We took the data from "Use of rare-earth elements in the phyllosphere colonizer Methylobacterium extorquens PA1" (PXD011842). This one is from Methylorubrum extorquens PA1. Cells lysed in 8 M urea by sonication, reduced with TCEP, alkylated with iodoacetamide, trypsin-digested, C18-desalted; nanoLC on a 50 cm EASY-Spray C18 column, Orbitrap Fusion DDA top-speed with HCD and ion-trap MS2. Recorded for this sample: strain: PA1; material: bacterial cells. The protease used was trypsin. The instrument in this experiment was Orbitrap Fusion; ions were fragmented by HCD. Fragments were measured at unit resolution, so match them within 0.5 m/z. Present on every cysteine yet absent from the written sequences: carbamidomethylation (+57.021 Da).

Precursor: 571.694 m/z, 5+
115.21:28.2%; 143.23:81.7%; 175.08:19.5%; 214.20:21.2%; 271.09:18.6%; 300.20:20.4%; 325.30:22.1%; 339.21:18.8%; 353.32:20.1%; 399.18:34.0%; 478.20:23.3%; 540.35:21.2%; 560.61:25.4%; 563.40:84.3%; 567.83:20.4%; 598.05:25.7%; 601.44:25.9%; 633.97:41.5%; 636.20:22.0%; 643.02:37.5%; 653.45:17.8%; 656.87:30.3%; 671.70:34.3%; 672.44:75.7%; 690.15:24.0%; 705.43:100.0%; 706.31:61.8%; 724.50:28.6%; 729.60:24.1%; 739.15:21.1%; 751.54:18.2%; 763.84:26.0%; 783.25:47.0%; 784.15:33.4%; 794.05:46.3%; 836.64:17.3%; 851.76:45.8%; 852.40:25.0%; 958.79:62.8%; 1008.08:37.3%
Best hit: AAAGGIETAVVNVHWLADLMEGHLSHR (secure)
PTMs: none | Molecular formula: C125H196N38O37S | Intensity explained: 47% | Bonds covered: 13 of 26 | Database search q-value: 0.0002 | Measured neutral mass: 2853.434 Da | Order not shown by the fragments: G5-A9, V11-V13, L16-A17, L19-G22, H23-L24, S25-H26
What each peak is:
115.21:28.2% [a2]; 143.23:81.7% [b2]; 175.08:19.5% [y1]; 214.20:21.2% [b3]; 271.09:18.6% [b4]; 300.20:20.4% [a5]; 325.30:22.1% [y5++]; 339.21:18.8% [unknown]; 353.32:20.1% [unknown]; 399.18:34.0% [y3]; 478.20:23.3% [unknown]; 540.35:21.2% [y9++]; 560.61:25.4% [unknown]; 563.40:84.3% [unknown]; 567.83:20.4% [unknown]; 598.05:25.7% [y10++]; 601.44:25.9% [unknown]; 633.97:41.5% [unknown]; 636.20:22.0% [unknown]; 643.02:37.5% [unknown]; 653.45:17.8% [b8-H2O]; 656.87:30.3% [unknown]; 671.70:34.3% [unknown]; 672.44:75.7% [y17+++]; 690.15:24.0% [y12++]; 705.43:100.0% [y18+++]; 706.31:61.8% [unknown]; 724.50:28.6% [b9-H2O]; 729.60:24.1% [unknown]; 739.15:21.1% [b15++]; 751.54:18.2% [unknown]; 763.84:26.0% [unknown]; 783.25:47.0% [y13++]; 784.15:33.4% [unknown]; 794.05:46.3% [unknown]; 836.64:17.3% [unknown]; 851.76:45.8% [y14++]; 852.40:25.0% [unknown]; 958.79:62.8% [unknown]; 1008.08:37.3% [unknown]